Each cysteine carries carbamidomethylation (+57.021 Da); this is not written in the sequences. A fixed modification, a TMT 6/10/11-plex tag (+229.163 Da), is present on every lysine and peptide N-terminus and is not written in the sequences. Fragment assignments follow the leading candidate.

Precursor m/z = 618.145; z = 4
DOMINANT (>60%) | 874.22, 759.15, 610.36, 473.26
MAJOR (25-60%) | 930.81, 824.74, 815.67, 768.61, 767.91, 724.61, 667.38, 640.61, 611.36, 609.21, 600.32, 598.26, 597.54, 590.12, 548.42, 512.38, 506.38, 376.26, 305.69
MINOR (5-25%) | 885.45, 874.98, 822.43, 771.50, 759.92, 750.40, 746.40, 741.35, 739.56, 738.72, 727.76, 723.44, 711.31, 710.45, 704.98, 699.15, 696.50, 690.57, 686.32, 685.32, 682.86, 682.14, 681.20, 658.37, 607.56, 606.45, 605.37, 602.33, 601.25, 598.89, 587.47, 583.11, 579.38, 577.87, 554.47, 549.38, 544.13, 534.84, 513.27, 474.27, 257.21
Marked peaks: 376.26 y1 +K | 610.36 y3 +PH | 723.44 y4 +L | 822.43 y5 +V | 682.14 y10++ | 738.72 y11++ +L | 598.26 b3 +VRI | 554.47 b8++ | 667.38 b10++ +IL | 724.61 b11++ +N | 767.91 b12++ +S | 824.74 b13++ +I | 874.22 b14++ +V | 930.81 b15++ +L | 611.36 y3 isotope
Rank 1: VRIPAEVLILNSIVLPHK (prob. 99%)
PTMs: only the fixed ones
Monoisotopic mass: 2468.5612 Da
Matched intensity: 36%
Bonds covered: 10 of 17
Species: Rattus norvegicus
Observed mass: 2468.551 Da
Order not shown by the fragments: V1-I3, P4-V7, P16-H17

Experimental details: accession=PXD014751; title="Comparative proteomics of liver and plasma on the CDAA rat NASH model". The specimen is from Rattus norvegicus. Liver homogenised, or plasma depleted of six abundant proteins; SDS denaturation, TCEP/iodoacetamide, acetone precipitation, trypsin/LysC digest, TMT labelling, high-pH reversed-phase fractionation into 8 fractions; nanoLC C18 75 cm, Orbitrap Fusion Lumos SPS-MS3. Recorded for this sample: strain: Han Wistar (RjHan:WI); time: 12 weeks on diet; diet: CDAA and CSAA animals mixed in one TMT plex. Digestion of the proteins employed trypsin. Recorded with CID fragmentation (instrument: Orbitrap Fusion Lumos). Expect fragment mass errors of up to 0.5 m/z.